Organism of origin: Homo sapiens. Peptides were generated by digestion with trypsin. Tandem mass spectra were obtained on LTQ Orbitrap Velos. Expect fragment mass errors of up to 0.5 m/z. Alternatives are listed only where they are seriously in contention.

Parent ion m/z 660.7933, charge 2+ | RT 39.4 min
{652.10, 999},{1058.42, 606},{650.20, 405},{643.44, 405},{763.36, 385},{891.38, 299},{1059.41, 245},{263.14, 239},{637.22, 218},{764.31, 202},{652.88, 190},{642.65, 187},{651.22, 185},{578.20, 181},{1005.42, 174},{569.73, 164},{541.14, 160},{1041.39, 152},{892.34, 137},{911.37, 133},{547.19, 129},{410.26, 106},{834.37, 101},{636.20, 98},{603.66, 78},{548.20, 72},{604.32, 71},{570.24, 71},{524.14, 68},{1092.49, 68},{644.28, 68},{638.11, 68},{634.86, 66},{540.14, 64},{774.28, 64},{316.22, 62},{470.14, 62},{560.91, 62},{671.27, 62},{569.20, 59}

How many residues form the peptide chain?
A total of 13 residues.

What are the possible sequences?
GGNSNGALCHFPF (prob. 0.99)

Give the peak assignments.
y2 = 263.14, b4 = 316.22, y3 = 410.26, b6-NH3 = 470.14, b7-H2O = 540.14, b7-NH3 = 541.14, y4 = 547.19, b12++ = 578.20, y11++ = 603.66, y5 = 650.20, y5 13C = 651.22, precursor-H2O++ = 652.10, b8 = 671.27, y6 = 763.36, y6 13C = 764.31, b9 = 774.28, y7 = 834.37, y8 = 891.38, y8 13C = 892.34, b10 = 911.37, y9 = 1005.42, b11-NH3 = 1041.39, b11 = 1058.42, b11 13C = 1059.41, y10 = 1092.49

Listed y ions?
y2, y3, y4, y5, y6, y7, y8, y9, y10 and y11.